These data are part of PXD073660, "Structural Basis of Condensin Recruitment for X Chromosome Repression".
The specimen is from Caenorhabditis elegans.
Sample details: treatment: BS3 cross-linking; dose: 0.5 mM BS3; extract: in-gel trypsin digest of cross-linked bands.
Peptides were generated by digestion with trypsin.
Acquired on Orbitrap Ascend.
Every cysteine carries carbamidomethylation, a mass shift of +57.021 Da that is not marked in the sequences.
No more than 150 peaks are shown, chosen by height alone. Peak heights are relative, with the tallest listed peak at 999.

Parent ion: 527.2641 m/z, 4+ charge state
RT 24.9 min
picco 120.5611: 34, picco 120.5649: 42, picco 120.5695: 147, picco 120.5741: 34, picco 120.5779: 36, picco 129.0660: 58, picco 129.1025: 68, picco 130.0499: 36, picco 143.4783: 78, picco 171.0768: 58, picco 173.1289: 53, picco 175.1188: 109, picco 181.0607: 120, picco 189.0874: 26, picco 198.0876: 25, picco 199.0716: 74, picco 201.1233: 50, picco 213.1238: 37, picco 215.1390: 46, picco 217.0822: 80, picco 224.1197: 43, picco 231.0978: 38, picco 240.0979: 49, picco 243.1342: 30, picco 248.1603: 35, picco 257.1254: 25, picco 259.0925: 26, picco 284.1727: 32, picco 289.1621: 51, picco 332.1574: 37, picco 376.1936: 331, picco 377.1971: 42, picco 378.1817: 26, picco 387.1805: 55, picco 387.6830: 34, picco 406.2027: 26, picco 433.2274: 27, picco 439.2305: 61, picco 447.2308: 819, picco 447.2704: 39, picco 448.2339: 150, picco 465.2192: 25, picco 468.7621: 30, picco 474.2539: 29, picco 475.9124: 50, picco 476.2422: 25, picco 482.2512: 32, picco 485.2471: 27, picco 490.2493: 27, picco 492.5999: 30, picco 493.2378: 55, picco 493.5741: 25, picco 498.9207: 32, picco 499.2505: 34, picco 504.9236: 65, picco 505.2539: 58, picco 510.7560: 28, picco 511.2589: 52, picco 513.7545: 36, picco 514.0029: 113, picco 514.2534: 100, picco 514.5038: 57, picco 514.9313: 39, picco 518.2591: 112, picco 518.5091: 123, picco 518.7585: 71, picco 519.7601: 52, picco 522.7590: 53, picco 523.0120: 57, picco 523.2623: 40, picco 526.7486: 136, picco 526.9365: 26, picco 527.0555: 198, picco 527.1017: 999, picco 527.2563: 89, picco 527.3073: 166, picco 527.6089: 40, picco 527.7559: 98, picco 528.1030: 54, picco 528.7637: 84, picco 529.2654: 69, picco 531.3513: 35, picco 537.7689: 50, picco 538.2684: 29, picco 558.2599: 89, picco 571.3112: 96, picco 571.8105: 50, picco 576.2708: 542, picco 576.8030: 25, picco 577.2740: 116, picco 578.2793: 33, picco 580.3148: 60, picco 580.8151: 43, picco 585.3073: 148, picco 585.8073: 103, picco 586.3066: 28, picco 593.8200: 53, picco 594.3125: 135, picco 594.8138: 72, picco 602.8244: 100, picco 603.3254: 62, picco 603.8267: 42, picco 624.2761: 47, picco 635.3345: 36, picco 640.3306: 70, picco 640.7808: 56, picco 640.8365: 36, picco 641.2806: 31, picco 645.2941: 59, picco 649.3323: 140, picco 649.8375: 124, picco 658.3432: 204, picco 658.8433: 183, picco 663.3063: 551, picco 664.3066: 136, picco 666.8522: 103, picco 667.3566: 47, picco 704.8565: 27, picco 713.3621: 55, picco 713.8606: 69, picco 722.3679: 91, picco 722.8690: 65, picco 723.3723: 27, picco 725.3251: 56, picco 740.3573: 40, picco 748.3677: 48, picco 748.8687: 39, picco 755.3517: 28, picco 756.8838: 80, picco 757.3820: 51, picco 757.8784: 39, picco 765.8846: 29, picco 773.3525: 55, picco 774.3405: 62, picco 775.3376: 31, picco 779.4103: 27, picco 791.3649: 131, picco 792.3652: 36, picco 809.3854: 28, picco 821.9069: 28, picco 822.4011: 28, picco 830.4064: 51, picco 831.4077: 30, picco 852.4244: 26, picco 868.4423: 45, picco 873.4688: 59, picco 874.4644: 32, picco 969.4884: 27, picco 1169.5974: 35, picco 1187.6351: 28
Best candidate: EEKEKELTSLQQSEASNR
Probability: 99%
Elemental formula: C85H144N26O36 | Theoretical neutral mass: 2105.0237 Da | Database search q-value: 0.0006 | Protein: Mitotic chromosome and X-chromosome-associated protein mix-1 (mix-1, Q09591) | Position in protein: 926-943 | Organism: Caenorhabditis elegans | Order not shown by the fragments: K3-S9
Peak identities: internal TS-H2O 171.0768 | internal SL-CO 173.1289 | y1 175.1188 | internal TS 189.0874 | internal SE-H2O 199.0716 | internal SL 201.1233 | internal LT 215.1390 | internal SE 217.0822 | y4^2 224.1197 | a2 231.0978 | internal EL 243.1342 | internal QQ 257.1254 | b2 259.0925 | y2 289.1621 | y6^2 332.1574 | y3 376.1936 | y3+i 377.1971 | b6-H2O^2 378.1817 | b11^3 439.2305 | y4 447.2308 | y4+i 448.2339 | b8-H2O^2 485.2471 | precursor-H2O^4 522.7590 | precursor-NH3^4 523.0120 | precursor-NH3^4+i 523.2623 | b9^2 537.7689 | b9^2+i 538.2684 | y5-H2O 558.2599 | y5 576.2708 | y5+i 577.2740 | y5+2i 578.2793 | b10-H2O^2 585.3073 | b10-H2O^2+i 585.8073 | b10-H2O^2+2i 586.3066 | b10^2 594.3125 | b10^2+i 594.8138 | y6-H2O 645.2941 | b11-H2O^2 649.3323 | b11-H2O^2+i 649.8375 | b11^2 658.3432 | b11^2+i 658.8433 | y6 663.3063 | y6+i 664.3066 | b12-H2O^2 713.3621 | b12-NH3^2 713.8606 | b12^2 722.3679 | b12^2+i 722.8690 | b12^2+2i 723.3723 | b6-H2O 755.3517 | b13-H2O^2 756.8838 | b13-H2O^2+i 757.3820 | b13-H2O^2+2i 757.8784 | b13^2 765.8846 | y7-NH3 774.3405 | y7-NH3+i 775.3376 | y7 791.3649 | y7+i 792.3652 | b14^2 830.4064 | b7-H2O 868.4423 | b8-H2O 969.4884 | b10-H2O 1169.5974